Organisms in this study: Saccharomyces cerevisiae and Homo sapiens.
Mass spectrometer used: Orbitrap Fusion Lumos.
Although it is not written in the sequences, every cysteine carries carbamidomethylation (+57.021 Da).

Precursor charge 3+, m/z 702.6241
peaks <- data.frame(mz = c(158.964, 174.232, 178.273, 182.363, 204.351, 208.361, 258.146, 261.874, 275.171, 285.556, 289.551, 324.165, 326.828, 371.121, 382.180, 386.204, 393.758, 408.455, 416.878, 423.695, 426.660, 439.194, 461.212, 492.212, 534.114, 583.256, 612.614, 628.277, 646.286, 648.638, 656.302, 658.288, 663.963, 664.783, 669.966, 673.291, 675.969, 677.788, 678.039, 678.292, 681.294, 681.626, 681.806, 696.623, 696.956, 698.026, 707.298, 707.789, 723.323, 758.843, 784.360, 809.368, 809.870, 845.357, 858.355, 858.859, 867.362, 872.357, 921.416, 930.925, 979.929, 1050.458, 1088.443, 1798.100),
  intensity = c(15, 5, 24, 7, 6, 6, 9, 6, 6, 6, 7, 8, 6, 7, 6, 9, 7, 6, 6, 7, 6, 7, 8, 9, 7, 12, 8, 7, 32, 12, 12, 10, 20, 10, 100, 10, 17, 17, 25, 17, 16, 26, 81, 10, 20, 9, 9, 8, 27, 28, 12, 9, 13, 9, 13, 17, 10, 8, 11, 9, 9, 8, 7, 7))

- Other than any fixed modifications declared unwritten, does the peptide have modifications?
  Yes, the following: oxidation on M1 and phosphorylation on T6.

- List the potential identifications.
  {"M[Oxidation]DKTAT[Phospho]PTNEHQHDEQK": 0.99}

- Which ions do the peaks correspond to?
  258.146 [y2-NH3] | 275.171 [y2] | 386.204 [y3-H2O] | 461.212 [y7++] | 492.212 [b4] | 646.286 [b6-H3PO4] | 656.302 [y5] | 669.966 [prec-H3PO4+++] | 673.291 [y11-NH3++] | 681.294 [prec-CH4SO+++] | 681.626 [prec-CH4SO+++ iso1] | 681.806 [y11++] | 696.623 [prec-H2O+++] | 696.956 [prec-NH3+++] | 723.323 [y12-H3PO4++] | 758.843 [y13-H3PO4++] | 784.360 [y6] | 809.368 [y14-H3PO4++] | 809.870 [y14-H3PO4++ iso1] | 858.355 [y14++] | 858.859 [y14++ iso1] | 867.362 [b15-H3PO4++] | 921.416 [y7] | 930.925 [y16-H3PO4++] | 1050.458 [y8]

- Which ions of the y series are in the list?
  y2, y5, y6, y7, y8, y11 and y14.

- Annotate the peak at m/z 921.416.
  The peak at m/z 921.416 is the ion y7, which here means the last 7 residues (HQHDEQK), charge 1+.